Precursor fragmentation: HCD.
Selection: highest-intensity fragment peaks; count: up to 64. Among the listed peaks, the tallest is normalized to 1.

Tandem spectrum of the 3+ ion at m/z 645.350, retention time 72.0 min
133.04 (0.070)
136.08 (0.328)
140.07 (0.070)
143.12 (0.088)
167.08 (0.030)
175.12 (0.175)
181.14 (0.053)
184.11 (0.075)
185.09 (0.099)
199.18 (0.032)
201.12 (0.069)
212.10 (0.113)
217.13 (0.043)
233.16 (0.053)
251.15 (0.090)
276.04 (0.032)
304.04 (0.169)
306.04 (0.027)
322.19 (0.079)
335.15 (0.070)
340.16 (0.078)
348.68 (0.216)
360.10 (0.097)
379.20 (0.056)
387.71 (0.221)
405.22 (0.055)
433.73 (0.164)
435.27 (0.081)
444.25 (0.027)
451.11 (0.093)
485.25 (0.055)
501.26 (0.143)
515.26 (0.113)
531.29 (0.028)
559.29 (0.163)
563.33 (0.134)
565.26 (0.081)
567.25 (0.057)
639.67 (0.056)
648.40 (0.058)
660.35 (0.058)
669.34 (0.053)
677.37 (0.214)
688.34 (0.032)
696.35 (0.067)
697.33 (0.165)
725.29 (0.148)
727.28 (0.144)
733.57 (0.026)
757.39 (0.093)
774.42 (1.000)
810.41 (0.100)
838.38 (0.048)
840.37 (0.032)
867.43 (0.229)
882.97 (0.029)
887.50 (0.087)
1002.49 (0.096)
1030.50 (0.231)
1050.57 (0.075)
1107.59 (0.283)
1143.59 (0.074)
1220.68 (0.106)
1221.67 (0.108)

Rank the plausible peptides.
1. QTSFLHLGYLPNQLFR: very strong

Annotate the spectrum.
136.08 imm(Y), 175.12 y1, 212.10 b2-H2O, 251.15 internal LH, 322.19 y2, 340.16 internal PNQ, 348.68 b6-H2O²⁺, 379.20 y6-NH3²⁺, 387.71 y6²⁺, 405.22 b7-H2O²⁺, 433.73 b8-H2O²⁺, 435.27 y3, 444.25 y7²⁺, 485.25 internal SFLH, 515.26 b9-H2O²⁺, 559.29 b5-H2O, 563.33 y4, 639.67 parent-NH3³⁺, 660.35 y5-NH3, 677.37 y5, 696.35 b6-H2O, 697.33 b6-NH3, 757.39 y6-NH3, 774.42 y6, 810.41 b7-NH3, 867.43 b8-NH3, 887.50 y7, 1030.50 b9-NH3, 1050.57 y8, 1107.59 y9, 1220.68 y10, 1221.67 y10 M+1

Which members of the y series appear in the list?
y1, y2, y3, y4, y5, y6, y7, y8, y9 and y10.

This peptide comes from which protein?
ATP-dependent RNA helicase DDX1 (DDX1, Q92499), residues 723 to 738.

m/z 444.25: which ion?
Peak at m/z 444.25, assigned y7²⁺: the last 7 residues (LPNQLFR), charge 2+.